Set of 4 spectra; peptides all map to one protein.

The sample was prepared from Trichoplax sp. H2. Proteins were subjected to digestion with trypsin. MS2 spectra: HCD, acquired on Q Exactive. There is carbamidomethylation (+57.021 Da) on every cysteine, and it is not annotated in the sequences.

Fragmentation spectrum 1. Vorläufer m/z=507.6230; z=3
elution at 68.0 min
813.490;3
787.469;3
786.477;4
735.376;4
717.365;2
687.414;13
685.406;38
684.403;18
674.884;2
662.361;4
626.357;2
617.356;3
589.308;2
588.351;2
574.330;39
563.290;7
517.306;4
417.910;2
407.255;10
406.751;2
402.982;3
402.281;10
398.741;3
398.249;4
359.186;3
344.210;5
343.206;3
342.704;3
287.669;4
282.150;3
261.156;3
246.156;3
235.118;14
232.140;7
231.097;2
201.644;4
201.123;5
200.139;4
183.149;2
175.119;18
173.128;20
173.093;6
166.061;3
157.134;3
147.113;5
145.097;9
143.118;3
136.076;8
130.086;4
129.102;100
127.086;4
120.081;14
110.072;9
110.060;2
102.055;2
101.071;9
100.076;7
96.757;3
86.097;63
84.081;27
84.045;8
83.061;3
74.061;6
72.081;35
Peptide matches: {"ATPHTVQVIGDVKR": "firm, 99%"}
Annotated peaks: 72.081: V immonium | 74.061: T immonium | 84.045: Q-NH3 immonium | 84.081: K-NH3 immonium | 86.097: L/I immonium | 101.071: Q immonium | 110.072: H immonium | 145.097: a2 | 173.093: b2 | 175.119: y1 | 201.644: y3++ | 287.669: y5++ | 344.210: y6++ | 359.186: b7-H2O++ | 402.281: y3 | 417.910: y11+++ | 517.306: y4 | 563.290: int. PHTVQ | 574.330: y5 | 589.308: b6-H2O | 617.356: y11-H2O++ | 626.357: y11++ | 662.361: int. PHTVQV | 674.884: y12++ | 687.414: y6 | 717.365: b7-H2O | 735.376: b7 | 786.477: y7

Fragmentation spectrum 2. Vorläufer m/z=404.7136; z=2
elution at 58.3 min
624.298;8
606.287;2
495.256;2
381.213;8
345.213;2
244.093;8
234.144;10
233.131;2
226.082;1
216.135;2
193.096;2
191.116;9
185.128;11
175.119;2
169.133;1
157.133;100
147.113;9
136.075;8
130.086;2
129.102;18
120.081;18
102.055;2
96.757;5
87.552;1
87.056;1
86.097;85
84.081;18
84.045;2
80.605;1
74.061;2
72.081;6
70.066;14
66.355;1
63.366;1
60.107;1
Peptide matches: {"AIENFSK": "firm, 99%"}
Annotated peaks: 84.045: E-H2O immonium | 84.081: K-NH3 immonium | 86.097: L/I immonium | 87.056: N immonium | 102.055: E immonium | 120.081: F immonium | 129.102: y1-H2O | 130.086: y1-NH3 | 147.113: y1 | 157.133: a2 | 185.128: b2 | 216.135: y2-H2O | 226.082: int. EN-H2O | 234.144: y2 | 244.093: int. EN | 381.213: y3 | 495.256: y4 | 606.287: y5-H2O | 624.298: y5

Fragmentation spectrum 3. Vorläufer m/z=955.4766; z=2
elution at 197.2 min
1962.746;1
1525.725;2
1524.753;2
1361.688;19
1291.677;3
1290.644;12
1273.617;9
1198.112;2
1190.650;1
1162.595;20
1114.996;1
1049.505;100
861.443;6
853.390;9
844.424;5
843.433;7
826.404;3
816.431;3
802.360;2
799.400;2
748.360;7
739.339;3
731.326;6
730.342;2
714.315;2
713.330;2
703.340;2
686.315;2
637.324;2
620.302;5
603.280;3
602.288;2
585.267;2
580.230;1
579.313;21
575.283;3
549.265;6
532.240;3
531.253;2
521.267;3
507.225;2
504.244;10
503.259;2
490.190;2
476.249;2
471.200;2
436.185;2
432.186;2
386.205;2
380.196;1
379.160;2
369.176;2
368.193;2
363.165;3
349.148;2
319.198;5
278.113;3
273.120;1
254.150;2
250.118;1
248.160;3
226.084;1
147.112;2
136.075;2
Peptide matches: {"LGTNYAQLPVNCPYATK": "firm, 99%"}
Annotated peaks: 136.075: Y immonium | 147.112: y1 | 248.160: y2 | 250.118: int. NY-CO | 254.150: b3-H2O | 273.120: int. GTN | 278.113: int. NY | 319.198: y3 | 349.148: int. NYA | 363.165: int. YAQ | 368.193: b4-H2O | 369.176: b4-NH3 | 379.160: int. TNY | 386.205: b4 | 436.185: int. GTNY | 471.200: int. PVNC | 476.249: int. YAQL | 521.267: a5 | 531.253: b5-H2O | 532.240: b5-NH3 | 549.265: b5 | 579.313: y5 | 602.288: b6-H2O | 603.280: b6-NH3 | 620.302: b6 | 730.342: b7-H2O | 731.326: b7-NH3 | 739.339: y6 | 748.360: b7 | 843.433: b8-H2O | 844.424: b8-NH3 | 853.390: y7 | 861.443: b8 | 1049.505: y9 | 1162.595: y10 | 1273.617: y11-NH3 | 1290.644: y11 | 1361.688: y12 | 1524.753: y13

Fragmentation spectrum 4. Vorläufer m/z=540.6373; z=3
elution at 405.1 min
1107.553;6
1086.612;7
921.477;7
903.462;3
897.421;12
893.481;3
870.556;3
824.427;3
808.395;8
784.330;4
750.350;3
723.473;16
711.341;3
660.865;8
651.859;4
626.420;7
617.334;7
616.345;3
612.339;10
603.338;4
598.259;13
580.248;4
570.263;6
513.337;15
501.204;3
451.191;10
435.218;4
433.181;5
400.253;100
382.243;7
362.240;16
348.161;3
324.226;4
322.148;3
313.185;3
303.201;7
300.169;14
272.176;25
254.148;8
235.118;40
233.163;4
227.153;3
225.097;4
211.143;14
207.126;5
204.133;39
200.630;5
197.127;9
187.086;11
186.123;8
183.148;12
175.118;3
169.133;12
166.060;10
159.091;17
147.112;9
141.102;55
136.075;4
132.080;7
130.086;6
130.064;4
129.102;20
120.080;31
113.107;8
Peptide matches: {"IWPHSEFPLIPVGK": "firm, 99%"}
Annotated peaks: 120.080: F immonium | 129.102: y1-H2O | 130.086: y1-NH3 | 147.112: y1 | 159.091: W immonium | 169.133: int. PV-CO | 183.148: int. PL-CO | 186.123: y2-H2O | 197.127: int. PV | 200.630: y4++ | 204.133: y2 | 211.143: int. PL | 225.097: int. HS | 235.118: int. PH | 254.148: int. PVG | 272.176: a2 | 300.169: b2 | 303.201: y3 | 322.148: int. PHS | 324.226: int. PLI | 362.240: y7++ | 382.243: y4-H2O | 400.253: y4 | 451.191: int. PHSE | 501.204: int. HSEF | 513.337: y5 | 598.259: int. PHSEF | 603.338: y11-H2O++ | 612.339: y11++ | 626.420: y6 | 651.859: y12-H2O++ | 660.865: y12++ | 723.473: y7 | 750.350: b6 | 897.421: b7 | 1086.612: y10 | 1107.553: b9

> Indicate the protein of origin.
Catalase (TRIADDRAFT_63434, B3SC13, Trichoplax adhaerens).

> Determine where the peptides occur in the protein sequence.
IWPHSEFPLIPVGK (300-313), LGTNYAQLPVNCPYATK (364-380), ATPHTVQVIGDVKR (417-430), AIENFSK (477-483).

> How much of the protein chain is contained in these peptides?
Covered: 52 of 506 residues = 10%.